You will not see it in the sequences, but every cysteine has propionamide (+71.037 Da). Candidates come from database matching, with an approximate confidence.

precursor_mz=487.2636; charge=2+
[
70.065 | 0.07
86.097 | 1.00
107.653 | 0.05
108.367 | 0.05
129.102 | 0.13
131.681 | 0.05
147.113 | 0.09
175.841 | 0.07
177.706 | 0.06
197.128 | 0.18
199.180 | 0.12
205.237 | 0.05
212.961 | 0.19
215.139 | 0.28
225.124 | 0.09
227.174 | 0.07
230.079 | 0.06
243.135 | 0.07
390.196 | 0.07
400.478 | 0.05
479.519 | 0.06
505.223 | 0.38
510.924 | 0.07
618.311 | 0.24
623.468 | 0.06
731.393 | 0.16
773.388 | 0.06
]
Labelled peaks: 147.113 -> y(1) +K; 390.196 -> y(3) +NE; 505.223 -> y(4) +D; 618.311 -> y(5) +I; 731.393 -> y(6) +L; 243.135 -> b(2) +EL; 129.102 -> y(1)-H2O; 225.124 -> b(2)-H2O; 215.139 -> a(2); 199.180 -> internal-LL-CO; 227.174 -> internal-LL; 230.079 -> internal-DN; 86.097 -> imm(L/I)
Shortlist:
- ELLIDNEK: confident, 99%
Mods: none; Chemical formula: C42H72N10O16; Error: -0.1 ppm; Explained intensity: 72%; Bond coverage: 5 of 7; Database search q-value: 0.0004; Protein: Fibrinogen alpha chain (FGA, P02672); Taxon: Bos taurus; Measured neutral mass: 972.513 Da; Stretches of unproven order: E1-L2, N6-E7

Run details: Origin (species): Bos taurus. Recorded for this sample: strain: German Holstein; material: kidney cortex and medulla; medium: total mixed ration, 15% crude protein. The digest was prepared with trypsin. Instrument = Q Exactive HF.